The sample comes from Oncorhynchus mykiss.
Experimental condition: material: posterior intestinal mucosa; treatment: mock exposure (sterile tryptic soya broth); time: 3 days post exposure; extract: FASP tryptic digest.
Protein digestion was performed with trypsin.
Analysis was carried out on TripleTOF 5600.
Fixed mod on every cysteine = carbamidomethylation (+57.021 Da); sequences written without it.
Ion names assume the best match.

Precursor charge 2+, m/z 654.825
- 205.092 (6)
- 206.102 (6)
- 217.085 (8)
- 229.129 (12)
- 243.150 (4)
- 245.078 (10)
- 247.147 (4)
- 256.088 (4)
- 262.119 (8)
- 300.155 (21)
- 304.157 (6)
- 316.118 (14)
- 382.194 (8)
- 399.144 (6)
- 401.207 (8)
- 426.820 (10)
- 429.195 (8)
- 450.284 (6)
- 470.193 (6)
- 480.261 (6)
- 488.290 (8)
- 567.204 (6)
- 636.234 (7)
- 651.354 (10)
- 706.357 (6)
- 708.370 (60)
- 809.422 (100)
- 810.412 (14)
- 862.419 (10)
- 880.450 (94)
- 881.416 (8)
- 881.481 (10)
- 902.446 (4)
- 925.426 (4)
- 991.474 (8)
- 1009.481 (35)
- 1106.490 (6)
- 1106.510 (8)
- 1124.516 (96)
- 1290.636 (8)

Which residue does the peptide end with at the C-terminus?
R = arginine.

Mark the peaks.
y2 +ER (304.157) | y4 +AL (488.290) | y5 +Y (651.354) | y6 +G (708.370) | y7 +T (809.422) | y8 +A (880.450) | y9 +E (1009.481) | y10 +D (1124.516) | b3 +ALD (300.155) | b4 +E (429.195) | y9-H2O (991.474) | y10-H2O (1106.510) | int(DE) (245.078)

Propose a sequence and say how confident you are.
ALDEATGYALER [99%]

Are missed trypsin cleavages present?
None.

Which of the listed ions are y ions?
y2, y4, y5, y6, y7, y8, y9 and y10.

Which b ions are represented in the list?
b3 and b4.

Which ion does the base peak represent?
The identity of the m/z 809.422 peak is y7: the last 7 residues (TGYALER), charge 1+.